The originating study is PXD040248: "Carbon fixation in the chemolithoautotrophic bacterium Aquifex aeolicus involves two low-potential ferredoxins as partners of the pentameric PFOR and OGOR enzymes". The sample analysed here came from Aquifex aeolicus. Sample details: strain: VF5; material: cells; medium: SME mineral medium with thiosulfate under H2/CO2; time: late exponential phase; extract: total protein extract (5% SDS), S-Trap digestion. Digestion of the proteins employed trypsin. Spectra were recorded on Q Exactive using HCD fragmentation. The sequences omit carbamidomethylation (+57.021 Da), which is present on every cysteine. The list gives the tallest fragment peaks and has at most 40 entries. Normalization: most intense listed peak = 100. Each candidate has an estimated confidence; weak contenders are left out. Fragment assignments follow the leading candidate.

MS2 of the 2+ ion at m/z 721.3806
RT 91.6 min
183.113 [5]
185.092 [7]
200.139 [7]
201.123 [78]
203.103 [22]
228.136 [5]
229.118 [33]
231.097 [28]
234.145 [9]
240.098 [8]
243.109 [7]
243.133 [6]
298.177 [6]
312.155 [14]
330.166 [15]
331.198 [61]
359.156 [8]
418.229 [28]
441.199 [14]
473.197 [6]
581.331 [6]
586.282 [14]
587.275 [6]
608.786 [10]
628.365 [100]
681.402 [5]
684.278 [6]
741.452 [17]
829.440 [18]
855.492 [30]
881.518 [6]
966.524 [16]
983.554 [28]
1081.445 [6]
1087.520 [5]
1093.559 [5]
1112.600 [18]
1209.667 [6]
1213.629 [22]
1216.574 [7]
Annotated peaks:
internal SP	185.092
internal NL-CO	200.139
a2	201.123
internal TE-CO	203.103
internal NL	228.136
b2	229.118
internal TE	231.097
y2	234.145
internal QN	243.109
internal PLS	298.177
b3-H2O	312.155
b3	330.166
y3	331.198
internal TEQ	359.156
y4	418.229
b4-H2O	441.199
internal TEQN	473.197
y6	628.365
b6-NH3	684.278
y7	741.452
y8	855.492
y9-NH3	966.524
y9	983.554
b10-H2O	1093.559
y10	1112.600
y11	1213.629
Matches: {"DITEQNLPLSPSK": "99%"}
Modifications: none; Elemental formula: C62H104N16O23; Theoretical neutral mass: 1440.7460 Da; Backbone bonds with an ion: 9 of 12; Protein: PSP1 C-terminal domain-containing protein (aq_1527, O67487); Taxon: Aquifex aeolicus; Neutral mass: 1440.747 Da